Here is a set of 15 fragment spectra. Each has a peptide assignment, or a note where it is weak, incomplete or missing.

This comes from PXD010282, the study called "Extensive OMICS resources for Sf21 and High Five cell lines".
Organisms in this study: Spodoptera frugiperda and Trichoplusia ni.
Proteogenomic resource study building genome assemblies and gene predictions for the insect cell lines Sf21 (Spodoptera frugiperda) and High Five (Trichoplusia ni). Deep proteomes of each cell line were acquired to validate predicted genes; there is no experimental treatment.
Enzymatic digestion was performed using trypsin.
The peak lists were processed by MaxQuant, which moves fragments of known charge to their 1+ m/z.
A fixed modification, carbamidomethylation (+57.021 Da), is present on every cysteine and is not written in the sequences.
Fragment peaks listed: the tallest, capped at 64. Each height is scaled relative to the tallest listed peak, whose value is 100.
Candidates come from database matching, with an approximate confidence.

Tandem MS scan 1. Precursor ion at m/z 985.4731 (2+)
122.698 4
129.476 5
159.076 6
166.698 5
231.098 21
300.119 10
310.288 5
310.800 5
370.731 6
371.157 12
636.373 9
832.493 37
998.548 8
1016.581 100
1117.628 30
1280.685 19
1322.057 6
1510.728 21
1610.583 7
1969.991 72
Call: TESAADDYTPSPVTQLFK [90%]
Share of listed intensity explained: 63% | Cleavages seen: 6 of 17 | Neutral mass: 1968.932 Da
Peak identities:
122.698 4 unknown
129.476 5 unknown
159.076 6 SA internal
166.698 5 unknown
231.098 21 b2
300.119 10 b3-H2O
310.288 5 unknown
310.800 5 unknown
370.731 6 unknown
371.157 12 b4-H2O
636.373 9 y5
832.493 37 y7
998.548 8 unknown
1016.581 100 y9
1117.628 30 y10
1280.685 19 y11
1322.057 6 unknown
1510.728 21 unknown
1610.583 7 unknown
1969.991 72 unknown

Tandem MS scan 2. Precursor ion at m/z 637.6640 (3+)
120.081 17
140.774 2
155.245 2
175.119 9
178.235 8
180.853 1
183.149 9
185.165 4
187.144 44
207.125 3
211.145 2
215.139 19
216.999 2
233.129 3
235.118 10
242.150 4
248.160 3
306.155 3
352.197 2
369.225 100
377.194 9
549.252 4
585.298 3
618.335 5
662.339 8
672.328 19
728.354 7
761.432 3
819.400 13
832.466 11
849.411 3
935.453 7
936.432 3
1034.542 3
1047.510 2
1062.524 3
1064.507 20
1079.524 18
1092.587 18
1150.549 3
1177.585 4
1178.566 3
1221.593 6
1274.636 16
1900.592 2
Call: TLLQPHAAPYFSTDPPR [99%]
Share of listed intensity explained: 73% | Cleavages seen: 10 of 16 | Neutral mass: 1909.970 Da
Peak identities:
120.081 17 imm. F
140.774 2 unknown
155.245 2 unknown
175.119 9 y1
178.235 8 unknown
180.853 1 unknown
183.149 9 unknown
185.165 4 unknown
187.144 44 a2
207.125 3 PH-CO internal
211.145 2 unknown
215.139 19 b2
216.999 2 unknown
233.129 3 unknown
235.118 10 PH internal
242.150 4 LQ internal
248.160 3 unknown
306.155 3 PHA internal
352.197 2 y3-NH3
369.225 100 y3
377.194 9 PHAA internal
549.252 4 unknown
585.298 3 y5
618.335 5 unknown
662.339 8 unknown
672.328 19 y6
728.354 7 y13^2+
761.432 3 b7
819.400 13 y7
832.466 11 b8
849.411 3 unknown
935.453 7 unknown
936.432 3 unknown
1034.542 3 unknown
1047.510 2 unknown
1062.524 3 unknown
1064.507 20 unknown
1079.524 18 y9
1092.587 18 b10
1150.549 3 y10
1177.585 4 unknown
1178.566 3 unknown
1221.593 6 y11
1274.636 16 unknown
1900.592 2 unknown

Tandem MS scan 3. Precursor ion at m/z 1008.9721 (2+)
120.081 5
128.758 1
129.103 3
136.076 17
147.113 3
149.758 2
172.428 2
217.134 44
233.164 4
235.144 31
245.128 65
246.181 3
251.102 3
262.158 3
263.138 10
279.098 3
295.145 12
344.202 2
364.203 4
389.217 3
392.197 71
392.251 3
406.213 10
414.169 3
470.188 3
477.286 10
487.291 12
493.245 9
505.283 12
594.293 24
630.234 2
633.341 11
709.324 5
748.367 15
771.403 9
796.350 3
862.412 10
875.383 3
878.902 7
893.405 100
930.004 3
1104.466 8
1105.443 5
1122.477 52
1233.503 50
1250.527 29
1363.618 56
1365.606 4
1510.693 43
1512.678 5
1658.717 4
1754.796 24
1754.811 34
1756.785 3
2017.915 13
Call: YVPFFLQDNPSDTSCVK [99%]
Share of listed intensity explained: 79% | Cleavages seen: 13 of 16 | Neutral mass: 2015.930 Da
Peak identities:
120.081 5 imm. F
128.758 1 unknown
129.103 3 y1-H2O
136.076 17 imm. Y
147.113 3 y1
149.758 2 unknown
172.428 2 unknown
217.134 44 unknown
233.164 4 unknown
235.144 31 a2
245.128 65 b2-H2O
246.181 3 y2
251.102 3 unknown
262.158 3 unknown
263.138 10 b2
279.098 3 unknown
295.145 12 FF internal
344.202 2 unknown
364.203 4 unknown
389.217 3 FLQ internal
392.197 71 PFF internal
392.251 3 unknown
406.213 10 y3
414.169 3 unknown
470.188 3 unknown
477.286 10 unknown
487.291 12 unknown
493.245 9 y4
505.283 12 PFFL internal
594.293 24 y5
630.234 2 unknown
633.341 11 PFFLQ internal
709.324 5 y6
748.367 15 PFFLQD internal
771.403 9 unknown
796.350 3 y7
862.412 10 unknown
875.383 3 unknown
878.902 7 unknown
893.405 100 y8
930.004 3 unknown
1104.466 8 y10-H2O
1105.443 5 y10-NH3
1122.477 52 y10
1233.503 50 y11-NH3
1250.527 29 y11
1363.618 56 y12
1365.606 4 unknown
1510.693 43 y13
1512.678 5 unknown
1658.717 4 unknown
1754.796 24 unknown
1754.811 34 y15
1756.785 3 unknown
2017.915 13 unknown

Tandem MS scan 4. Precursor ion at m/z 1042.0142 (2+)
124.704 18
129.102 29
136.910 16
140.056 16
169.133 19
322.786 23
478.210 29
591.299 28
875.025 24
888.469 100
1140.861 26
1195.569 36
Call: KFIEAENAEYPVTISDEK [60%]
Neutral mass: 2082.014 Da
Peak identities:
124.704 18 unknown
129.102 29 y1-H2O
136.910 16 unknown
140.056 16 unknown
169.133 19 unknown
322.786 23 unknown
478.210 29 y4
591.299 28 y5
875.025 24 unknown
888.469 100 y8
1140.861 26 unknown
1195.569 36 b10

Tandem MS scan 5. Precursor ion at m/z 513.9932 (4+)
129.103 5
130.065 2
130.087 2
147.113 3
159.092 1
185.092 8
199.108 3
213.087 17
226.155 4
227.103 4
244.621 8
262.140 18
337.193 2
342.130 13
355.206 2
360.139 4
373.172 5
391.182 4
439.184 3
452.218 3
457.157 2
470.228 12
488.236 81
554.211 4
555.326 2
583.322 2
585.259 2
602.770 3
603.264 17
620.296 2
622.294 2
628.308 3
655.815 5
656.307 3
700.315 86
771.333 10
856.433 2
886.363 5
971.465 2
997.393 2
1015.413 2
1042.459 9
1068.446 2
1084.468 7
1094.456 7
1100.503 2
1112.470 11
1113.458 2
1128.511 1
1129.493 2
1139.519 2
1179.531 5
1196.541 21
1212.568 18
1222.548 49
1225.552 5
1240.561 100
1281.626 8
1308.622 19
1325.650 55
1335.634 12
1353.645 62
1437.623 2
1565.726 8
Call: KPEDWDDRPTIPDPEDK [99%]
Share of listed intensity explained: 83% | Cleavages seen: 14 of 16 | Neutral mass: 2051.944 Da
Peak identities:
129.103 5 y1-H2O
130.065 2 unknown
130.087 2 y1-NH3
147.113 3 y1
159.092 1 imm. W
185.092 8 PD-CO internal
199.108 3 PT internal
213.087 17 PD internal
226.155 4 b2
227.103 4 b4-NH3^2+
244.621 8 y4^2+
262.140 18 y2
337.193 2 unknown
342.130 13 PED internal
355.206 2 unknown
360.139 4 unknown
373.172 5 y3-H2O
391.182 4 y3
439.184 3 PDPE internal
452.218 3 b4-H2O
457.157 2 DPED internal
470.228 12 b4
488.236 81 y4
554.211 4 PDPED internal
555.326 2 unknown
583.322 2 unknown
585.259 2 unknown
602.770 3 unknown
603.264 17 y5
620.296 2 unknown
622.294 2 unknown
628.308 3 a5
655.815 5 unknown
656.307 3 b5
700.315 86 y6
771.333 10 b6
856.433 2 unknown
886.363 5 b7
971.465 2 unknown
997.393 2 unknown
1015.413 2 unknown
1042.459 9 b8
1068.446 2 unknown
1084.468 7 unknown
1094.456 7 unknown
1100.503 2 unknown
1112.470 11 unknown
1113.458 2 unknown
1128.511 1 unknown
1129.493 2 unknown
1139.519 2 b9
1179.531 5 unknown
1196.541 21 unknown
1212.568 18 a10
1222.548 49 b10-H2O
1225.552 5 unknown
1240.561 100 b10
1281.626 8 unknown
1308.622 19 unknown
1325.650 55 a11
1335.634 12 b11-H2O
1353.645 62 b11
1437.623 2 unknown
1565.726 8 b13

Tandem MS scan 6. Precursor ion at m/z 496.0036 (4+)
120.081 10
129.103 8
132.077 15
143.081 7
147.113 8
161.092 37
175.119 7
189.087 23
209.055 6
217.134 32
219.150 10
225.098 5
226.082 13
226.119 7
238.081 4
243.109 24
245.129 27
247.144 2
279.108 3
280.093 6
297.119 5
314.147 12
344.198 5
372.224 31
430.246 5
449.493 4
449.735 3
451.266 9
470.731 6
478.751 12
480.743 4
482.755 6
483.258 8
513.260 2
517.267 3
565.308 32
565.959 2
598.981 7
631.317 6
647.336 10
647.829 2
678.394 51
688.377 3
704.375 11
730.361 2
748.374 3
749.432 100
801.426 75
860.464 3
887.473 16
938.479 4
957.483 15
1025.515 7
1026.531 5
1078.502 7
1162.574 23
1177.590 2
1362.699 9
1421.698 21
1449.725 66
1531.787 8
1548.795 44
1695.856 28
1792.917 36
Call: TSPFVSTVHSHPGFQPQK [99%]
Share of listed intensity explained: 55% | Cleavages seen: 12 of 17 | Neutral mass: 1979.985 Da
Peak identities:
120.081 10 imm. F
129.103 8 y1-H2O
132.077 15 unknown
143.081 7 unknown
147.113 8 y1
161.092 37 a2
175.119 7 unknown
189.087 23 b2
209.055 6 unknown
217.134 32 PF-CO internal
219.150 10 FV-CO internal
225.098 5 HS internal
226.082 13 unknown
226.119 7 QP internal
238.081 4 unknown
243.109 24 unknown
245.129 27 PF internal
247.144 2 FV internal
279.108 3 unknown
280.093 6 unknown
297.119 5 unknown
314.147 12 unknown
344.198 5 PFV internal
372.224 31 y3
430.246 5 unknown
449.493 4 unknown
449.735 3 unknown
451.266 9 unknown
470.731 6 unknown
478.751 12 b9^2+
480.743 4 unknown
482.755 6 unknown
483.258 8 y4-NH3
513.260 2 y9^2+
517.267 3 unknown
565.308 32 unknown
565.959 2 y15^3+
598.981 7 unknown
631.317 6 unknown
647.336 10 unknown
647.829 2 unknown
678.394 51 unknown
688.377 3 unknown
704.375 11 y6
730.361 2 unknown
748.374 3 unknown
749.432 100 unknown
801.426 75 y7
860.464 3 unknown
887.473 16 unknown
938.479 4 y8
957.483 15 unknown
1025.515 7 y9
1026.531 5 unknown
1078.502 7 unknown
1162.574 23 y10
1177.590 2 unknown
1362.699 9 y12
1421.698 21 unknown
1449.725 66 y13
1531.787 8 unknown
1548.795 44 y14
1695.856 28 y15
1792.917 36 y16

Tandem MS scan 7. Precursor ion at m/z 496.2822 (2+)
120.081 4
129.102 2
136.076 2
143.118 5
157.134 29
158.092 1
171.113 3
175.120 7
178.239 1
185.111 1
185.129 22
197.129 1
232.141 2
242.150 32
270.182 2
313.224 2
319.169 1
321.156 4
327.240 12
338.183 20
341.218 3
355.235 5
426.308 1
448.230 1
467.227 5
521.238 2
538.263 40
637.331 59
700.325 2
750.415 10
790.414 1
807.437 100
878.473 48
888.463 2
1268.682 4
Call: LAGLVAEYR [99%]
Share of listed intensity explained: 95% | Cleavages seen: 8 of 8 | Neutral mass: 990.550 Da
Peak identities:
120.081 4 unknown
129.102 2 unknown
136.076 2 imm. Y
143.118 5 GL-CO internal
157.134 29 a2
158.092 1 y1-NH3
171.113 3 GL internal
175.120 7 y1
178.239 1 unknown
185.111 1 unknown
185.129 22 b2
197.129 1 unknown
232.141 2 unknown
242.150 32 b3
270.182 2 GLV internal
313.224 2 unknown
319.169 1 y5^2+
321.156 4 y2-NH3
327.240 12 a4
338.183 20 y2
341.218 3 AGLV internal
355.235 5 b4
426.308 1 unknown
448.230 1 unknown
467.227 5 y3
521.238 2 y4-NH3
538.263 40 y4
637.331 59 y5
700.325 2 unknown
750.415 10 y6
790.414 1 y7-NH3
807.437 100 y7
878.473 48 y8
888.463 2 unknown
1268.682 4 unknown

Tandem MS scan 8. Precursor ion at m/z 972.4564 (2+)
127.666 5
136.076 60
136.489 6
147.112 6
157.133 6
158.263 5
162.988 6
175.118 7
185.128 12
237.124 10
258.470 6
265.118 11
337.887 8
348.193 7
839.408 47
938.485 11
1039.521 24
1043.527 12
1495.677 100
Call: LAYTPDDETVCQQYLK [90%]
Share of listed intensity explained: 84% | Cleavages seen: 7 of 15 | Neutral mass: 1942.898 Da
Peak identities:
127.666 5 unknown
136.076 60 imm. Y
136.489 6 unknown
147.112 6 y1
157.133 6 a2
158.263 5 unknown
162.988 6 unknown
175.118 7 unknown
185.128 12 b2
237.124 10 YT-CO internal
258.470 6 unknown
265.118 11 YT internal
337.887 8 unknown
348.193 7 b3
839.408 47 y6
938.485 11 y7
1039.521 24 y8
1043.527 12 unknown
1495.677 100 y12

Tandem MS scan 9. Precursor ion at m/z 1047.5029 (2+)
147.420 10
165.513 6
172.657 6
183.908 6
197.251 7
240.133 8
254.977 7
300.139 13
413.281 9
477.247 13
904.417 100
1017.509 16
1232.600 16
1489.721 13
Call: MPAASFGSISQLPGTGDCGIK [90%]
Share of listed intensity explained: 78% | Cleavages seen: 6 of 20 | Neutral mass: 2092.991 Da
Peak identities:
147.420 10 unknown
165.513 6 unknown
172.657 6 unknown
183.908 6 unknown
197.251 7 unknown
240.133 8 PAA internal
254.977 7 unknown
300.139 13 b3
413.281 9 unknown
477.247 13 y4
904.417 100 y9
1017.509 16 y10
1232.600 16 y12
1489.721 13 y15

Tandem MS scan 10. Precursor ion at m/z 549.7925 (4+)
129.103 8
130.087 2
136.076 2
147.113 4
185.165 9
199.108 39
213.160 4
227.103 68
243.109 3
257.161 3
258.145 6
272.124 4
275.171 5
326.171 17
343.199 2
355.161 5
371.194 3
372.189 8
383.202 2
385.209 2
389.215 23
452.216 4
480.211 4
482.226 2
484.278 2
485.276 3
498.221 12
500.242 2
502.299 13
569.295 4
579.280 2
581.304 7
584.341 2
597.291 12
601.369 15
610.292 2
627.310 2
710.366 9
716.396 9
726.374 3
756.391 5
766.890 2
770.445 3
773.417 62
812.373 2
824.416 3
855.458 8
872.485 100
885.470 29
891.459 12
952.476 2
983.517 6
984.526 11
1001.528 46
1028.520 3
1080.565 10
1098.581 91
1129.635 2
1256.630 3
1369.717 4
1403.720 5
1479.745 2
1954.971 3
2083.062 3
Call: IKPVM(ox)NQIEVHPYLNQEK [85%]
Share of listed intensity explained: 19% | Cleavages seen: 7 of 17 | Neutral mass: 2195.141 Da
Peak identities:
129.103 8 y1-H2O
130.087 2 y1-NH3
136.076 2 imm. Y
147.113 4 y1
185.165 9 unknown
199.108 39 unknown
213.160 4 unknown
227.103 68 unknown
243.109 3 unknown
257.161 3 unknown
258.145 6 y2-H2O
272.124 4 unknown
275.171 5 unknown
326.171 17 unknown
343.199 2 unknown
355.161 5 unknown
371.194 3 unknown
372.189 8 unknown
383.202 2 unknown
385.209 2 unknown
389.215 23 unknown
452.216 4 unknown
480.211 4 unknown
482.226 2 unknown
484.278 2 unknown
485.276 3 unknown
498.221 12 unknown
500.242 2 unknown
502.299 13 unknown
569.295 4 unknown
579.280 2 unknown
581.304 7 unknown
584.341 2 unknown
597.291 12 unknown
601.369 15 unknown
610.292 2 unknown
627.310 2 unknown
710.366 9 unknown
716.396 9 unknown
726.374 3 unknown
756.391 5 unknown
766.890 2 unknown
770.445 3 unknown
773.417 62 unknown
812.373 2 unknown
824.416 3 unknown
855.458 8 unknown
872.485 100 unknown
885.470 29 unknown
891.459 12 y7
952.476 2 unknown
983.517 6 unknown
984.526 11 unknown
1001.528 46 unknown
1028.520 3 y8
1080.565 10 unknown
1098.581 91 p^2+
1129.635 2 unknown
1256.630 3 y10
1369.717 4 y11
1403.720 5 unknown
1479.745 2 unknown
1954.971 3 y16
2083.062 3 y17

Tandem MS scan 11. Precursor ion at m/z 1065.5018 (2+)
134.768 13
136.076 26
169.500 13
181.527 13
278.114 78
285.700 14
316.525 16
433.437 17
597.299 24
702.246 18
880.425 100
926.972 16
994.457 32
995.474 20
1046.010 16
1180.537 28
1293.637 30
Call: YNFPDTVIWNPWSEYAK [90%]
Share of listed intensity explained: 67% | Cleavages seen: 6 of 16 | Neutral mass: 2128.989 Da
Peak identities:
134.768 13 unknown
136.076 26 imm. Y
169.500 13 unknown
181.527 13 unknown
278.114 78 b2
285.700 14 unknown
316.525 16 unknown
433.437 17 unknown
597.299 24 y5
702.246 18 unknown
880.425 100 y7
926.972 16 unknown
994.457 32 y8
995.474 20 unknown
1046.010 16 unknown
1180.537 28 y9
1293.637 30 y10

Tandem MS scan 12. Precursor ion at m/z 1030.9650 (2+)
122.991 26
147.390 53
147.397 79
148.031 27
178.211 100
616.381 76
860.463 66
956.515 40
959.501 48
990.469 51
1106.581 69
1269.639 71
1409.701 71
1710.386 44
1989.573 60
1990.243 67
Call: QGDTADGM(ox)YFVEDGAISIR [90%]
Share of listed intensity explained: 42% | Cleavages seen: 5 of 18 | Neutral mass: 2059.915 Da
Peak identities:
122.991 26 unknown
147.390 53 unknown
147.397 79 unknown
148.031 27 unknown
178.211 100 unknown
616.381 76 y6
860.463 66 y8
956.515 40 unknown
959.501 48 y9
990.469 51 unknown
1106.581 69 y10
1269.639 71 y11
1409.701 71 y13-CH4SO
1710.386 44 unknown
1989.573 60 unknown
1990.243 67 unknown

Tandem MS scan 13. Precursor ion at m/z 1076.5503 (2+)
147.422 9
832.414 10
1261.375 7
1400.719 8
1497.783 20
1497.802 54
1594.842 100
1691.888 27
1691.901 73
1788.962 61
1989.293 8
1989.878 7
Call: EAYPPPPPSLSALPVSSASER [90%]
Share of listed intensity explained: 71% | Cleavages seen: 6 of 20 | Neutral mass: 2151.086 Da
Peak identities:
147.422 9 unknown
832.414 10 y8
1261.375 7 unknown
1400.719 8 y14
1497.783 20 y15
1497.802 54 unknown
1594.842 100 y16
1691.888 27 unknown
1691.901 73 y17
1788.962 61 y18
1989.293 8 unknown
1989.878 7 unknown

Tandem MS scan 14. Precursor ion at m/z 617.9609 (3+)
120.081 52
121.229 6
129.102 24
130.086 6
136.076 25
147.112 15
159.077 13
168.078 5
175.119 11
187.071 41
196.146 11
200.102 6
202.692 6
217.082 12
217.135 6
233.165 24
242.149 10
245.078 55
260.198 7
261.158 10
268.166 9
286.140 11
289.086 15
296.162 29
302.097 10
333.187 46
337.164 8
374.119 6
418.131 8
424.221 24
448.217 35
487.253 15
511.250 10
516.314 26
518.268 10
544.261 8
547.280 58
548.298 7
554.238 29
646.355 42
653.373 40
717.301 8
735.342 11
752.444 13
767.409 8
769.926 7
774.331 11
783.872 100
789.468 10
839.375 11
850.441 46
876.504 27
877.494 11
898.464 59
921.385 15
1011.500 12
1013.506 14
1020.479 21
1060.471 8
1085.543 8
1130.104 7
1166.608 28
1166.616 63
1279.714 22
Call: GEVPPGCAAYGFVVDGTR [99%]
Share of listed intensity explained: 42% | Cleavages seen: 10 of 17 | Neutral mass: 1850.861 Da
Peak identities:
120.081 52 imm. F
121.229 6 unknown
129.102 24 unknown
130.086 6 unknown
136.076 25 imm. Y
147.112 15 unknown
159.077 13 a2
168.078 5 unknown
175.119 11 y1
187.071 41 b2
196.146 11 unknown
200.102 6 unknown
202.692 6 unknown
217.082 12 unknown
217.135 6 unknown
233.165 24 unknown
242.149 10 unknown
245.078 55 unknown
260.198 7 unknown
261.158 10 unknown
268.166 9 unknown
286.140 11 b3
289.086 15 unknown
296.162 29 unknown
302.097 10 unknown
333.187 46 y3
337.164 8 unknown
374.119 6 unknown
418.131 8 unknown
424.221 24 unknown
448.217 35 y4
487.253 15 unknown
511.250 10 unknown
516.314 26 unknown
518.268 10 unknown
544.261 8 unknown
547.280 58 y5
548.298 7 unknown
554.238 29 PPGCAA internal
646.355 42 y6
653.373 40 unknown
717.301 8 unknown
735.342 11 y14^2+
752.444 13 unknown
767.409 8 unknown
769.926 7 unknown
774.331 11 unknown
783.872 100 y15^2+
789.468 10 unknown
839.375 11 b9
850.441 46 y8
876.504 27 unknown
877.494 11 unknown
898.464 59 unknown
921.385 15 unknown
1011.500 12 unknown
1013.506 14 y9
1020.479 21 unknown
1060.471 8 unknown
1085.543 8 unknown
1130.104 7 unknown
1166.608 28 unknown
1166.616 63 unknown
1279.714 22 unknown

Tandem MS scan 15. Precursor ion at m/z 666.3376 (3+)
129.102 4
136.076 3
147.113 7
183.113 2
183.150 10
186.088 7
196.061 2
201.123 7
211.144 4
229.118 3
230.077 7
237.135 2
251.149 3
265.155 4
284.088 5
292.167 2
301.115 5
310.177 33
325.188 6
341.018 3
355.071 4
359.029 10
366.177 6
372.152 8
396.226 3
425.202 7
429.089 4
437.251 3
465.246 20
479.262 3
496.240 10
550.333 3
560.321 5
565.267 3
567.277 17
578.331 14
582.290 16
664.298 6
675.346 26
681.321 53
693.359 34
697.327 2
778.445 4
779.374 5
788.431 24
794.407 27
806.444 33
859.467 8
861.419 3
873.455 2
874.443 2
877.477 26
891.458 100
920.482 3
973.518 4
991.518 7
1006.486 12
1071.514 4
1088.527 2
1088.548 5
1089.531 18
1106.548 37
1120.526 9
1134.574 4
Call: EVVHIDIANDPLNAADYK [99%]
Share of listed intensity explained: 91% | Cleavages seen: 15 of 17 | Neutral mass: 1995.991 Da
Peak identities:
129.102 4 y1-H2O
136.076 3 imm. Y
147.113 7 y1
183.113 2 unknown
183.150 10 PL-CO internal
186.088 7 AN internal
196.061 2 unknown
201.123 7 a2
211.144 4 PL internal
229.118 3 b2
230.077 7 ND internal
237.135 2 VH internal
251.149 3 HI internal
265.155 4 unknown
284.088 5 unknown
292.167 2 y2-H2O
301.115 5 AND internal
310.177 33 y2
325.188 6 PLN internal
341.018 3 unknown
355.071 4 unknown
359.029 10 unknown
366.177 6 HID internal
372.152 8 NAAD internal
396.226 3 PLNA internal
425.202 7 y3
429.089 4 unknown
437.251 3 a4
465.246 20 b4
479.262 3 HIDI internal
496.240 10 y4
550.333 3 a5
560.321 5 b5-H2O
565.267 3 unknown
567.277 17 y5
578.331 14 b5
582.290 16 PLNAAD internal
664.298 6 y6-NH3
675.346 26 b6-H2O
681.321 53 y6
693.359 34 b6
697.327 2 unknown
778.445 4 a7
779.374 5 unknown
788.431 24 b7-H2O
794.407 27 y7
806.444 33 b7
859.467 8 b8-H2O
861.419 3 unknown
873.455 2 y8-H2O
874.443 2 unknown
877.477 26 b8
891.458 100 y8
920.482 3 unknown
973.518 4 b9-H2O
991.518 7 b9
1006.486 12 y9
1071.514 4 unknown
1088.527 2 b10-H2O
1088.548 5 unknown
1089.531 18 b10-NH3
1106.548 37 b10
1120.526 9 y10
1134.574 4 unknown